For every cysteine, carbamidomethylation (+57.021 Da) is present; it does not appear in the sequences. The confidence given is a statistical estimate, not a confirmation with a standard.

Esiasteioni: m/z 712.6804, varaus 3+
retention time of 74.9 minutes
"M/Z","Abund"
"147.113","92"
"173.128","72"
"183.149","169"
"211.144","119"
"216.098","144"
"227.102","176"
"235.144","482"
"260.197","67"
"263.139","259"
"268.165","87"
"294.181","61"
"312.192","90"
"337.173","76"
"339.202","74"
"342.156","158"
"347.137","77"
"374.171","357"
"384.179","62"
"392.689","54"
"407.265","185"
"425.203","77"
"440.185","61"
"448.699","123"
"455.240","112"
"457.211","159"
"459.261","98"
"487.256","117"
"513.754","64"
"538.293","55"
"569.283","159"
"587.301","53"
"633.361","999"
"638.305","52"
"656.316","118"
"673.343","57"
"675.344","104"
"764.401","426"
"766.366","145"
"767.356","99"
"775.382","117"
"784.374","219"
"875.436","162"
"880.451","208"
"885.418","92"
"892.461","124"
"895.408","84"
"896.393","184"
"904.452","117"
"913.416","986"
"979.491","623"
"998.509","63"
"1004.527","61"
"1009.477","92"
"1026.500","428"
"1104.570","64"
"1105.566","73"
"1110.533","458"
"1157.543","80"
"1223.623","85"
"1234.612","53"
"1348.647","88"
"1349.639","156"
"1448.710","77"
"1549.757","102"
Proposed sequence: FGHLNSQEIMSQMPEFIK - 99%
Mods: none
Elemental formula: C95H146N24O28S2
Share of listed intensity explained: 70%
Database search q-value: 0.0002
Taxon: Segatella baroniae
Measured neutral mass: 2135.019 Da
Peak assignments:
y5 633.361
b8 913.416
y8 979.491
y9 1110.533
b9 1026.500
y6 764.401
int PEF 374.171
b7 784.374
y3 407.265
b8-NH3 896.393
int PE 227.102
y7-NH3 875.436
b8++ 457.211
b5 569.283
b3 342.156
b7-H2O 766.366
int SQ 216.098
y7 892.461
b8-NH3++ 448.699
b6 656.316
int PEFI 487.256
b4 455.240
b9-NH3 1009.477
y1 147.113
a8 885.418
y10 1223.623
b8-H2O 895.408
b10 1157.543
int MSQ 347.137
y2 260.197
b9++ 513.754
a9 998.509
b7-NH3++ 384.179
b7++ 392.689
b6-H2O 638.305
Probably co-isolated: YVLPLTVDETVTQHLYDK/3 at m/z 712.04, with b2 263.139, y3 425.203, y5 675.344, y7 904.452, y9 1104.570, y11 1348.647

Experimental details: Sample: Segatella baroniae B14. Sample conditions: strain: B14; material: cells; medium: M2-B. The digestion used trypsin. Fragmentation by HCD; spectra measured on Q Exactive HF.